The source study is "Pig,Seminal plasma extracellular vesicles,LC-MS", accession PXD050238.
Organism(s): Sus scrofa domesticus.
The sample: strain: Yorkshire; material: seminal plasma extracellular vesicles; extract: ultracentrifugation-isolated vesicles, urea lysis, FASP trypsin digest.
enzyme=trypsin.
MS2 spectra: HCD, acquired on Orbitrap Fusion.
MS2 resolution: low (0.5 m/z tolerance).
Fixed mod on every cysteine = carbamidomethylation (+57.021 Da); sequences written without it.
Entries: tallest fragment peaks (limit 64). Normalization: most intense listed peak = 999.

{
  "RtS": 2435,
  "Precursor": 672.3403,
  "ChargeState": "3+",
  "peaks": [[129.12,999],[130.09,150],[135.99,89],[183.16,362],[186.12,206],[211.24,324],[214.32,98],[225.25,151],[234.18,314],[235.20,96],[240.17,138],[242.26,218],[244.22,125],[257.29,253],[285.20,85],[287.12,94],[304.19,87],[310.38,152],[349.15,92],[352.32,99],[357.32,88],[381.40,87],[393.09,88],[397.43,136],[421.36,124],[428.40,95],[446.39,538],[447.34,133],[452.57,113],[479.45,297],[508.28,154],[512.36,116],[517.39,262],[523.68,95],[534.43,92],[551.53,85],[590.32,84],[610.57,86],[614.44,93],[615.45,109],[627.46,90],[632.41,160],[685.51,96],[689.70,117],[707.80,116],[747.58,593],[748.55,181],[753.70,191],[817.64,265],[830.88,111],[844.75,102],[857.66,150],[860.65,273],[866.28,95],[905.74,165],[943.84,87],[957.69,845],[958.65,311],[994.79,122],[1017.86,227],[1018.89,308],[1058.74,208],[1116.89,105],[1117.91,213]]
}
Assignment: KIPIVSSM[+15.9949]ADPLDDAPDSK (prob. 0.99)
Mods: oxidation on M8
Elemental formula: C86H143N21O32S
Monoisotopic mass: 2013.9929 Da
Matched intensity: 52%
Bond coverage: 12 of 18
Source protein: Na(+)/H(+) exchange regulatory cofactor NHE-RF3 (PDZK1, A0A4X1SL02)
Organism: Sus scrofa
Order not shown by the fragments: K1-I2, P3-I4, S7-D10, S18-K19
Annotation: y1-H2O = 129.12, y9 = 957.69, y7 = 747.58, y4 = 446.39, y2 = 234.18, y9 M+1 = 958.65, y9^2 = 479.45, y8 = 860.65, y5 = 517.39, b2 = 242.26, b10 = 1058.74, y7 M+1 = 748.55, y6 = 632.41, b2-NH3 = 225.25, y4 M+1 = 447.34, y13^2 = 689.70, b4 = 452.57, y6-NH3 = 615.45, a2 = 214.32, y6-H2O = 614.44, y3 = 349.15, b5-NH3 = 534.43, b9 or y18^2 = 943.84, b5 = 551.53